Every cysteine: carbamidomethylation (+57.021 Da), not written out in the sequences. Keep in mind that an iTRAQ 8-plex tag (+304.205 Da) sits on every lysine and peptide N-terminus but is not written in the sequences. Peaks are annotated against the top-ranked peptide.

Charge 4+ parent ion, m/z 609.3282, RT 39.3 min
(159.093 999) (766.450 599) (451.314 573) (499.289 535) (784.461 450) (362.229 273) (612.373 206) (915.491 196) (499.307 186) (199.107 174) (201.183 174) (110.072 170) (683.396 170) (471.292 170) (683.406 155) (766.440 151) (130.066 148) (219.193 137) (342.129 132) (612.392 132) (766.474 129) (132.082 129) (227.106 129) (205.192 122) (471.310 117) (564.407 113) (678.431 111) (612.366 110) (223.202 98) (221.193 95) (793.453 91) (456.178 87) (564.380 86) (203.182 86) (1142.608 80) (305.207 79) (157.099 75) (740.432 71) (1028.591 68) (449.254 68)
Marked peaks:
y1+ +K 451.314
y2+ +I 564.407
y3+ +N 678.431
y4+ +D 793.453
b1+ +G 362.229
b2+ +H 499.289
b3+ +L 612.373
b4+ +A 683.406
b5+ +T 784.461
b6+ +M 915.491
b7+ +L 1028.591
b8+ +N 1142.608
b5-H2O+ 766.450
b6-H2O++ 449.254
a2+ 471.292
int. PED 342.129
immonium H 110.072
immonium W 159.093
Best match: GHLATMLNSWPEDNIK
Conf.: 0.99
Other candidates: -
Modified residues: only the fixed ones | Elemental formula: C94[13C]14H172N28[15N]2O31S | Calculated mass: 2433.2936 Da | Mass error: -4.1 ppm | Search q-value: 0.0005 | Measured neutral mass: 2433.284 Da | Order not fixed by the main ion series: S9-E12

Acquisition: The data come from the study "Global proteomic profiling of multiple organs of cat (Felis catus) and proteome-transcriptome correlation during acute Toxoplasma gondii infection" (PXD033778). Derived from Felis catus. Conditions of this sample: time: 7 days post-infection. The protein sample was treated with trypsin for digestion. Instrument for these spectra: TripleTOF 5600.